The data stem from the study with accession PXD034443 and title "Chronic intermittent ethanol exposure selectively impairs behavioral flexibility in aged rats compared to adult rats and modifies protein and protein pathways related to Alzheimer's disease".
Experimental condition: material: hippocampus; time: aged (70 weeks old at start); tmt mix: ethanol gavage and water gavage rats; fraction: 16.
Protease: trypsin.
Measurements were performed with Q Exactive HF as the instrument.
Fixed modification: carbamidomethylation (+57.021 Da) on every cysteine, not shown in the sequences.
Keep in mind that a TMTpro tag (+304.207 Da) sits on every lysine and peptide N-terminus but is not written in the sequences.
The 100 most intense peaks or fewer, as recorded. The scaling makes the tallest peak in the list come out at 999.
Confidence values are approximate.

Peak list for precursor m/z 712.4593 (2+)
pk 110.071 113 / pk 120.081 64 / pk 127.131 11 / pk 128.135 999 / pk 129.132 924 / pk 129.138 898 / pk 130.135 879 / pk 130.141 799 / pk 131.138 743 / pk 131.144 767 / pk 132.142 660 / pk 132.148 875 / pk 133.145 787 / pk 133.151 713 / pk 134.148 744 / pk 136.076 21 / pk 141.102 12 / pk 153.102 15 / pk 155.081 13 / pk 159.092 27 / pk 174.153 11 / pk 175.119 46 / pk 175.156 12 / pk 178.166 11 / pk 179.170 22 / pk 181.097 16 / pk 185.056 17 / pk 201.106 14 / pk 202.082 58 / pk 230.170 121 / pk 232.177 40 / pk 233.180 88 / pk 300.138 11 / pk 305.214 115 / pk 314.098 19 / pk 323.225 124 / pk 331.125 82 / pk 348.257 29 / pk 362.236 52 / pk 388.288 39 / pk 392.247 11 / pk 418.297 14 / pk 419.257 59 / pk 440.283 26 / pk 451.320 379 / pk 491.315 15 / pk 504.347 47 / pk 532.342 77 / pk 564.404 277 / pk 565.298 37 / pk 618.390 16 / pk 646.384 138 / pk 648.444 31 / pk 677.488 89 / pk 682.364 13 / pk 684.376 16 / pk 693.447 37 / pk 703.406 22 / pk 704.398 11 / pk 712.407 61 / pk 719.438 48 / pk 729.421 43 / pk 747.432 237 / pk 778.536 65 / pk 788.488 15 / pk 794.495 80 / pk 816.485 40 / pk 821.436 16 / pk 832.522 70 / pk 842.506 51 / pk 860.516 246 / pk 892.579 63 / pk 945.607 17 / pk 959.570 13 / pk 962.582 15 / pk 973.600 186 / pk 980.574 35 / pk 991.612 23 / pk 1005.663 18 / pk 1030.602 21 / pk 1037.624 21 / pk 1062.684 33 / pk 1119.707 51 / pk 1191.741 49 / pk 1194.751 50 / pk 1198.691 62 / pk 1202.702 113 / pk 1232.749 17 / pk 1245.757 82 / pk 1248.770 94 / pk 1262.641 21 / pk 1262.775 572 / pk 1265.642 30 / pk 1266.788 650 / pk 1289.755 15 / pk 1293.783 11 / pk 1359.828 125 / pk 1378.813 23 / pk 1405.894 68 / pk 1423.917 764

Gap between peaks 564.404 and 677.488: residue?
It works out to 113.084, which fits leucine or isoleucine (L/I) (residue mass 113.084).

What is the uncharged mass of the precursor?
With 1.00728 as the proton mass, (m/z − 1.00728) × 2 = 1422.904 Da.

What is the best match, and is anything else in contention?
GGLNTILK [confident]

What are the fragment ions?
tag reporter 127.131 | tag reporter 128.135 | tag reporter 129.132 | tag reporter 129.138 | tag reporter 130.135 | tag reporter 130.141 | tag reporter 131.138 | tag reporter 131.144 | tag reporter 132.142 | tag reporter 132.148 | tag reporter 133.145 | tag reporter 133.151 | tag reporter 134.148 | tag ion 305.214 | b1 362.236 | b2 419.257 | y1 451.320 | a3 504.347 | b3 532.342 | y2 564.404 | a4 618.390 | b4 646.384 | y3 677.488 | a5 719.438 | b5-H2O 729.421 | b5 747.432 | y4 778.536 | a6 832.522 | b6-H2O 842.506 | b6 860.516 | y5 892.579 | a7 945.607 | b7 973.600 | y6 1005.663 | y7 1062.684 | parent 1423.917